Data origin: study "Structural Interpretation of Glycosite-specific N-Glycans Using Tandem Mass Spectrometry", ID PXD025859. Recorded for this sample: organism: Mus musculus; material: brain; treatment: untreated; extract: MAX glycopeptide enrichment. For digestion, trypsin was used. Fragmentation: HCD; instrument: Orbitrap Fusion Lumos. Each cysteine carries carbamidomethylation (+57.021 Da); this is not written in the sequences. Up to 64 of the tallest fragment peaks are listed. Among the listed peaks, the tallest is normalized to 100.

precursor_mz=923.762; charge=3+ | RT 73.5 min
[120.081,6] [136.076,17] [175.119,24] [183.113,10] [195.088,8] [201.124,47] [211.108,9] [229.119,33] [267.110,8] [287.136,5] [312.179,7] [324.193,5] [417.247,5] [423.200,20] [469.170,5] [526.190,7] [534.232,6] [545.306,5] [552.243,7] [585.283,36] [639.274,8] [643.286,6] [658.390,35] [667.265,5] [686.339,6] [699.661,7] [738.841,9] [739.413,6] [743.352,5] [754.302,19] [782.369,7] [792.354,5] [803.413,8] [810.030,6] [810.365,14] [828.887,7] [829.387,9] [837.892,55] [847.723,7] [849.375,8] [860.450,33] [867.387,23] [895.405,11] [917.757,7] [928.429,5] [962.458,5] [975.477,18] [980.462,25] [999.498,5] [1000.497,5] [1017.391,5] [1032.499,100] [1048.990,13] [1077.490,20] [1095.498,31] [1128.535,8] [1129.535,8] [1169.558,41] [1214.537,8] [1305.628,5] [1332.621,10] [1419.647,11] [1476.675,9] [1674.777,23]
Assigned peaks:
y9 1032.499
y15++ 837.892
a2 201.124
y10 1169.558
y10++ 585.283
y5 658.390
y7 860.450
b2 229.119
b10 1095.498
b9 980.462
y1 175.119
y15 1674.777
b8 867.387
b10-H2O 1077.490
internal HGID 423.200
y8 975.477
Y immonium 136.076
b7 810.365
y19++ 1048.990
y16++ 895.405
y12 1419.647
y11 1332.621
y13++ 738.841
y15-H2O++ isotope 829.387
y13 1476.675
b2-H2O 211.108
y22++ 1214.537
internal EH 267.110
b8-H2O 849.375
internal HG 195.088
y15-H2O++ 828.887
parent-H2O+++ 917.757
a7 782.369
y23+++ 847.723
internal PTGSYH 643.286
y22+++ 810.030
y4 545.306
y3 417.247
internal SDEH 469.170
b3-H2O 324.193
b7-H2O 792.354
b9-H2O 962.458
y2-NH3 287.136
Top hit: EVISDEHGIDPTGSYHGDSDLQLER
Chance of being right: 0.99
Could also be: none
Molecular formula: C116H177N33O46
Calculated mass: 2768.2525 Da
Intensity explained: 84%
Backbone bonds with an ion: 18 of 24
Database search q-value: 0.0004
Termini: one end was not made by the enzyme